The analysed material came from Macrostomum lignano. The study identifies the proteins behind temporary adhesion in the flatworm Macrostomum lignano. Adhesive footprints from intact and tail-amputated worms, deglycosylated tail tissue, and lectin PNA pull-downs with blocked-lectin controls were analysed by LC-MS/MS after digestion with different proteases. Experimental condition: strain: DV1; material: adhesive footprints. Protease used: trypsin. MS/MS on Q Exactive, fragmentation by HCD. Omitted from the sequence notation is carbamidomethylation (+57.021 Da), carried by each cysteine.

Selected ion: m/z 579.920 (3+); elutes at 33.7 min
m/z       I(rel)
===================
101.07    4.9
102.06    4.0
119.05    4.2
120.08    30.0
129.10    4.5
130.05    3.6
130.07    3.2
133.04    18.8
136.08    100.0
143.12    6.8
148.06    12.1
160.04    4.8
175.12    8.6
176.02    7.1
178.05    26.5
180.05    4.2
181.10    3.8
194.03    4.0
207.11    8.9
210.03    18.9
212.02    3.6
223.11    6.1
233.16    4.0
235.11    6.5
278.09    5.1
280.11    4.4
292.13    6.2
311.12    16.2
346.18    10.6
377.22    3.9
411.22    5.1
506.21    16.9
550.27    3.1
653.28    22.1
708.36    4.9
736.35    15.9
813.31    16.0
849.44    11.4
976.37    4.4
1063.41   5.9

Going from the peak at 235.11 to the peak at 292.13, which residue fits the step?
The peaks are 57.02 apart, matching glycine (G) with residue mass 57.02.

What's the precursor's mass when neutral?
Subtract 1.00728 from the m/z and multiply the result by 3: 1736.738 Da.

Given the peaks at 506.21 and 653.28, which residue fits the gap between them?
Taking the difference yields 147.07, in agreement with phenylalanine (F), residue mass 147.07.

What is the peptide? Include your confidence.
{"YAGIQAASYCFCGNR": "near certain, 99%"}

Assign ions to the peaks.
m/z 175.12: y1
m/z 346.18: y3
m/z 506.21: y4
m/z 653.28: y5
m/z 813.31: y6
m/z 976.37: y7
m/z 1063.41: y8
m/z 235.11: b2
m/z 292.13: b3
m/z 207.11: a2
m/z 101.07: imm(Q)
m/z 120.08: imm(F)
m/z 133.04: imm(C(cam))
m/z 136.08: imm(Y)

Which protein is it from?
WSC domain-containing protein (BOX15_Mlig032065g1, A0A267G580), residues 68 to 82 (not unique: other genes encoding it, 4).

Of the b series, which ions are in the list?
b2 and b3.

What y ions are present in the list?
y1, y3, y4, y5, y6, y7 and y8.

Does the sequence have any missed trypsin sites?
None were missed.